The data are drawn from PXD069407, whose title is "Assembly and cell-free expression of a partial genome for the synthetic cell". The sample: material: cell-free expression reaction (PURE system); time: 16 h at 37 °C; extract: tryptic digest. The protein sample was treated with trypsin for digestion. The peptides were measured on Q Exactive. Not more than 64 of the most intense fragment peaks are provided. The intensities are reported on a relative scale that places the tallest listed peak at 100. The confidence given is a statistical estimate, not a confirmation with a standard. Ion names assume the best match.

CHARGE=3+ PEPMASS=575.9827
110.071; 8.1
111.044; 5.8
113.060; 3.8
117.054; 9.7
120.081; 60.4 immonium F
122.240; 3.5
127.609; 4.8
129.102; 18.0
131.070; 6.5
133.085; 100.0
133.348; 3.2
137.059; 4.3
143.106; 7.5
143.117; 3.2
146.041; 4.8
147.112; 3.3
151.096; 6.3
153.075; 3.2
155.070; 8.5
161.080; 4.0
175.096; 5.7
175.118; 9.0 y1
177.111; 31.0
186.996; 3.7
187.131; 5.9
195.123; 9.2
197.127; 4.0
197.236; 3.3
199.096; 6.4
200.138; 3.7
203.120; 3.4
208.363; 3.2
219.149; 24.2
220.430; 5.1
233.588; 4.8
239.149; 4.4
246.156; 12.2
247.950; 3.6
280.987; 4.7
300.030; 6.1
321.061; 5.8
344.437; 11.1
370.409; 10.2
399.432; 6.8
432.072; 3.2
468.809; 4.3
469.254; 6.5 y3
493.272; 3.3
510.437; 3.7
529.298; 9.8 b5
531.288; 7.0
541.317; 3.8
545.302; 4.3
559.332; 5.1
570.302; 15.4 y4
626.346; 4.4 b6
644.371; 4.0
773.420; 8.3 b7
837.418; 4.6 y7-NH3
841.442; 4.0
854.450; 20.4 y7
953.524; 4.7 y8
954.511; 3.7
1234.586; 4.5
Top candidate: KIATDPFVGNLTFFR
Reliability: 0.99
Other possibilities: none found
Modified residues: none | Chemical formula: C82H124N20O21 | Intensity explained: 25% | Bond coverage: 7 of 14 | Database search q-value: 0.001 | Source protein: Elongation factor G (fusA, P0A6N0) | Location: 323-337 | Peptide ends: one end was not made by the enzyme